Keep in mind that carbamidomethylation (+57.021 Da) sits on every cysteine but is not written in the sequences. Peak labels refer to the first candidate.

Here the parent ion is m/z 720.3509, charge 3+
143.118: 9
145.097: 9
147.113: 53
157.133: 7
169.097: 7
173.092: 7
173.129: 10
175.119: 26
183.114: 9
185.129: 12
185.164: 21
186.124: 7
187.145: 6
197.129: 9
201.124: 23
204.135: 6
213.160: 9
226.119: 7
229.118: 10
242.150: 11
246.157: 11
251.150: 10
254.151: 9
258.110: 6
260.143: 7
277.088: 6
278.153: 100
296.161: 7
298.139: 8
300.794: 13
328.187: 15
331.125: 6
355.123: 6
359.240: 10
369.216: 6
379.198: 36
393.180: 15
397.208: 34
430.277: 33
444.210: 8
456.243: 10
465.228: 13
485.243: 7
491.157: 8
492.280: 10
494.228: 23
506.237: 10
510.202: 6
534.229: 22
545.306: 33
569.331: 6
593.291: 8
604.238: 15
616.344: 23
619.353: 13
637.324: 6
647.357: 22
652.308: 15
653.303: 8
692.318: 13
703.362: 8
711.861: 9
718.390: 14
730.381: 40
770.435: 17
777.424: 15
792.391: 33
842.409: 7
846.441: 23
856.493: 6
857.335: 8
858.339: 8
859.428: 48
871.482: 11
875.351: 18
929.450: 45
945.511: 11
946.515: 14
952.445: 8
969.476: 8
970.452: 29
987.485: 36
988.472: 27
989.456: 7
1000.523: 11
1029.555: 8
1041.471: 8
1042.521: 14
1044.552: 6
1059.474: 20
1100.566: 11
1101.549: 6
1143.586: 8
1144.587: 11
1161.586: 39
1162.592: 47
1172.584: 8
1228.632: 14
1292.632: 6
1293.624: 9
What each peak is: y1 +R at 175.119; y2 +A at 246.157; y3 +L at 359.240; y4 +A at 430.277; y5 +N(deam) at 545.306; y6 +A at 616.344; y7 +N at 730.381; y8 +E at 859.428; y9 +Q at 987.485; y10 +I at 1100.566; b2 +IS at 201.124; b4 +DQ at 444.210; b5 +C at 604.238; b8 +PSS at 875.351; b10 +LA at 1059.474; y8-NH3 at 842.409; y9-H2O at 969.476; y9-NH3 at 970.452; y9-H2O^2 at 485.243; b2-H2O at 183.114; b3-H2O at 298.139; b8-H2O at 857.335; b8-NH3 at 858.339; b10-H2O at 1041.471; a2 at 173.129; int(AN(deam)A) at 258.110; int(SDQ) at 331.125; int(PSSLA) at 456.243; int(SDQC) at 491.157; int(PSSLAI) at 569.331
Possible sequences:
1. ISDQCPSSLAIQENAN(deam)ALAR: 0.99
PTMs: deamidation on N16
Elemental formula: C88H147N27O34S
Intensity explained: 32%
Cleavages seen: 14 of 19
Protein's organism: Rattus norvegicus
Order taken from the database: I1-S2, D3-Q4, P6-S8, L9-A10

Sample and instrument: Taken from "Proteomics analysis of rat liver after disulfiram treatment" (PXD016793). The sample derives from Rattus norvegicus. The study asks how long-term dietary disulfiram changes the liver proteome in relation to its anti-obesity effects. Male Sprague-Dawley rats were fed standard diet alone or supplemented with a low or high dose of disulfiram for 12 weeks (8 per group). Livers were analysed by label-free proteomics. The sample: strain: Sprague-Dawley; material: liver; treatment: none (standard diet alone); dose: 0 mg/kg body weight; medium: standard diet; time: 12 weeks. The proteins were cleaved with trypsin. Fragmentation: HCD; instrument: Q Exactive.